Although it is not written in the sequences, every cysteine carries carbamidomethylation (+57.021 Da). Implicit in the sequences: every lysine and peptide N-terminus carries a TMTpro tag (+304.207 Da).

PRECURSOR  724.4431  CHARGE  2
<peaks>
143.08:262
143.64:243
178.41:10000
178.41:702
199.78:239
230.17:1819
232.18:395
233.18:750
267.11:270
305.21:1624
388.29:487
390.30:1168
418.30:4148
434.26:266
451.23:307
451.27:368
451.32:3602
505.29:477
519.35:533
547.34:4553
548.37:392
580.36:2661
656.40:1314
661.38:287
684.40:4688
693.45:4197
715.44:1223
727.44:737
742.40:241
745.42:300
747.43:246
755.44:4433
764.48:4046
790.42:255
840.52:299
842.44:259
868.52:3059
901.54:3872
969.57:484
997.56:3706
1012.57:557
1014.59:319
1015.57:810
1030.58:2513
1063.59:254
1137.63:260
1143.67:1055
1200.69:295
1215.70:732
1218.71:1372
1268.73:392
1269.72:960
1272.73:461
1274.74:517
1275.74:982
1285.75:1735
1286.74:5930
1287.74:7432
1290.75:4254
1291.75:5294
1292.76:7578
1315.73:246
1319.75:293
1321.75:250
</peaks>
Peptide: LEHALEK (confidence 0.99)
Modified residues: only the fixed ones
Chemical formula: C53[13C]14H112N12[15N]4O18
Calculated mass: 1446.8692 Da
Measured neutral mass: 1446.872 Da
Interpreted peaks:
267.11 EH internal
305.21 intact tag
390.30 a1
418.30 b1
451.23 EHAL internal
451.27 y5++
451.32 y1
519.35 a2
547.34 b2
580.36 y2
656.40 a3
684.40 b3
693.45 y3
715.44 p-H2O++
727.44 a4
755.44 b4
764.48 y4
840.52 a5
868.52 b5
901.54 y5
969.57 a6
997.56 b6
1012.57 y6-H2O
1030.58 y6

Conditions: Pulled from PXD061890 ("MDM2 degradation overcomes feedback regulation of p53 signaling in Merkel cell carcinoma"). The analysed material came from Homo sapiens. The peptides result from digestion with trypsin. Instrument: Orbitrap Fusion Lumos; fragmentation: HCD.